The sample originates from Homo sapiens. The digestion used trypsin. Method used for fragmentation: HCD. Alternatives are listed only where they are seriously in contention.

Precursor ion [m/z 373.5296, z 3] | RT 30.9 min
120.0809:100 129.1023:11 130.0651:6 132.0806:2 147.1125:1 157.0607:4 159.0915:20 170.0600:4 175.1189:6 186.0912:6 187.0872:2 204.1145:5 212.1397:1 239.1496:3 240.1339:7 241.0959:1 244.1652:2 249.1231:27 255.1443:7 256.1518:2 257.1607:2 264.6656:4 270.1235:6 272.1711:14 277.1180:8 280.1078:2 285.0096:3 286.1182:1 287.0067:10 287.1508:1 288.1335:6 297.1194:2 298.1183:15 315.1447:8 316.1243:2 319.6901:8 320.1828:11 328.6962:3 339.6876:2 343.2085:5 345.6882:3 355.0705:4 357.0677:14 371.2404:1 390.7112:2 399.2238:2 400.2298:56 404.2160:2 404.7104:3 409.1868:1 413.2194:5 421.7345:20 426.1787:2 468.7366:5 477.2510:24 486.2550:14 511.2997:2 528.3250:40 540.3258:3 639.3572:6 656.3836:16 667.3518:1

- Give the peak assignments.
  175.12  y1+ +R
272.17  y2+ +P
343.21  y3+ +A
400.23  y4+ +G
528.33  y5+ +K
264.67  y5++
656.38  y6+ +Q
328.70  y6++
421.73  y7++ +W
486.26  y8++ +E
277.12  b2+ +FE
255.14  y2-NH3+
511.30  y5-NH3+
256.15  y5-NH3++
639.36  y6-NH3+
320.18  y6-NH3++
413.22  y7-NH3++
477.25  y8-H2O++
249.12  a2+
257.16  int(QK)
287.15  int(WQ-CO)
315.14  int(WQ)
120.08  immonium F
159.09  immonium W

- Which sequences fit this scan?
  FEWQKGAPR, 99%

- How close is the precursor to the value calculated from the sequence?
  Against the calculated m/z of 373.5296, the error is +0.1 ppm.

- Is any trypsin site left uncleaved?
  1 skipped, after K5.

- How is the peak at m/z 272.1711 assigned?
  The peak at m/z 272.1711 comes from y2+, that is, the last 2 residues (PR), charge 1+.

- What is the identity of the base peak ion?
  The ion immonium F accounts for m/z 120.0809: the immonium ion of phenylalanine.